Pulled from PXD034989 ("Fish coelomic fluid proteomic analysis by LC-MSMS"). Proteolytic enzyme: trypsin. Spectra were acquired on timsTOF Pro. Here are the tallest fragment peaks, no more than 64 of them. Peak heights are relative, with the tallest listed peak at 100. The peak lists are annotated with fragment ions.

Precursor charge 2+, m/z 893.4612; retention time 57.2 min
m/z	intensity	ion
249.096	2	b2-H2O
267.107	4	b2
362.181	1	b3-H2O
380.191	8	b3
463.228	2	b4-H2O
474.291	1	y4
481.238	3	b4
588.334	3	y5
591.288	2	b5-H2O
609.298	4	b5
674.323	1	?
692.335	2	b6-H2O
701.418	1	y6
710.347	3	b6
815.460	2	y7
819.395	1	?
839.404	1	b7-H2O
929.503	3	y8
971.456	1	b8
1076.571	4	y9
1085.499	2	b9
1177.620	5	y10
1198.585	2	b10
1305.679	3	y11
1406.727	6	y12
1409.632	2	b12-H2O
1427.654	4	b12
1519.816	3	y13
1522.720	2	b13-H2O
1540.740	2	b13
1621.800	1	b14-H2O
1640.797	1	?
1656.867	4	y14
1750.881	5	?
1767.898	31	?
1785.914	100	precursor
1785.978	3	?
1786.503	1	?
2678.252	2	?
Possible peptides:
1. EHITQTFNNINDLVK [near certain, 99%]
PTMs: none | Molecular formula: C78H124N22O26 | Monoisotopic mass: 1784.9057 Da | Error: +1.2 ppm | Bonds covered: 13 of 14 | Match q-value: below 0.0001 | Observed mass: 1784.908 Da | Order not shown by the fragments: V14-K15